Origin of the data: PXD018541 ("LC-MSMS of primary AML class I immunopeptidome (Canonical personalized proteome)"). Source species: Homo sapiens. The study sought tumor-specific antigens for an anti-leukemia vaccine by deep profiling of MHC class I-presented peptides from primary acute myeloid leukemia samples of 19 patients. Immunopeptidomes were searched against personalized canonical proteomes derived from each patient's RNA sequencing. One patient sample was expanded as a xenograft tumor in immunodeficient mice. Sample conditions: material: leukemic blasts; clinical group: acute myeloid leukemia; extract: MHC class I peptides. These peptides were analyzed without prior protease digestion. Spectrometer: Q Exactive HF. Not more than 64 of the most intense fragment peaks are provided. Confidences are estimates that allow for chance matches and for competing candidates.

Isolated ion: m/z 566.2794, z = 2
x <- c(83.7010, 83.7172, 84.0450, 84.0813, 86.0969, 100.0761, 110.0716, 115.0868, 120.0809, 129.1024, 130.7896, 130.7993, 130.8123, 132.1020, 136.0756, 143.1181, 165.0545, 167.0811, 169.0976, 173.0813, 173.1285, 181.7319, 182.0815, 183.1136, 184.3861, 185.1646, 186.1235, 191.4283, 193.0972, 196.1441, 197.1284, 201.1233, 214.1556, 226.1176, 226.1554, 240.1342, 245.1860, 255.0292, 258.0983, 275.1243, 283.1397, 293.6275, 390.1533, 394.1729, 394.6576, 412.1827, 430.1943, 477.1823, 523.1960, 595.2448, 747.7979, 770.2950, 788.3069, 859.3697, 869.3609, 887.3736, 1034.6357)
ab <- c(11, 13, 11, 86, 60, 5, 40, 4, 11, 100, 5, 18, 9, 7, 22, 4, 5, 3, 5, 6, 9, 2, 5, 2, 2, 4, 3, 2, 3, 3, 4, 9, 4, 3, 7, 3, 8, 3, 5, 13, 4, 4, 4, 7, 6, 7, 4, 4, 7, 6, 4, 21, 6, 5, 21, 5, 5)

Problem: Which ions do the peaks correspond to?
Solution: 132.1020 y1, 245.1860 y2, 275.1243 b2, 390.1533 b3, 477.1823 b4, 788.3069 b7, 394.6576 b7++, 887.3736 b8, 770.2950 b7-H2O, 869.3609 b8-H2O, 86.0969 immonium L/I, 110.0716 immonium H

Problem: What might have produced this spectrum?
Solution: HHDSHSSVIL
Confidence in the match: high, 99%